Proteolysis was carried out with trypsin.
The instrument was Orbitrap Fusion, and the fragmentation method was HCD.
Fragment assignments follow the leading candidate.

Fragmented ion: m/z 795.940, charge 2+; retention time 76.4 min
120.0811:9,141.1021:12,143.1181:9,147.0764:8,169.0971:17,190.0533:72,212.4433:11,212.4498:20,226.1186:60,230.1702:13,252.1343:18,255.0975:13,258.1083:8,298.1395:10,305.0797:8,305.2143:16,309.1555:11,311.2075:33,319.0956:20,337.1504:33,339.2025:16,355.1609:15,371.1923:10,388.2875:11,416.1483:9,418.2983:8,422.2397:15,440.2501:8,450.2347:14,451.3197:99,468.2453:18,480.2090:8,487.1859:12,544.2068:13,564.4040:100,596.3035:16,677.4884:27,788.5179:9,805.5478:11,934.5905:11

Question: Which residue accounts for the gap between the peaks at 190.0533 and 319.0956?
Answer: The spacing comes out at 129.0423. That corresponds to glutamate (E), residue mass 129.0426.

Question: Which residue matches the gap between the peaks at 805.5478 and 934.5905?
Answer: The two peaks differ by 129.0427; this matches glutamate (E), residue mass 129.0426.

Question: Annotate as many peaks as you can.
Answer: y1 +K[TMTpro] at 451.3197 | y2 +L at 564.4040 | y3 +I at 677.4884 | y4 +Q at 805.5478 | y5 +E at 934.5905 | b1 +[Acetyl]-M[Oxidation] at 190.0533 | b2 +E at 319.0956 | b3 +P at 416.1483 | b4 +A at 487.1859 | b5 +G at 544.2068 | y4-NH3 at 788.5179 | b2-CH4SO at 255.0975 | b5-CH4SO at 480.2090 | int PA-CO at 141.1021 | int PA at 169.0971 | int PAG at 226.1186 | int EQ at 258.1083 | int EPA at 298.1395 | int PAGL at 339.2025 | int EPAG at 355.1609 | int LEQ at 371.1923 | int PAGLE at 468.2453 | int PAGLEQ at 596.3035 | cleaved tag at 305.2143

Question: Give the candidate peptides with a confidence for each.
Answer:
- [Acetyl]-M[Oxidation]EPAGLEQILK[TMTpro] (very strong)

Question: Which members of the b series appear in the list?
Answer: b1, b2, b3, b4 and b5.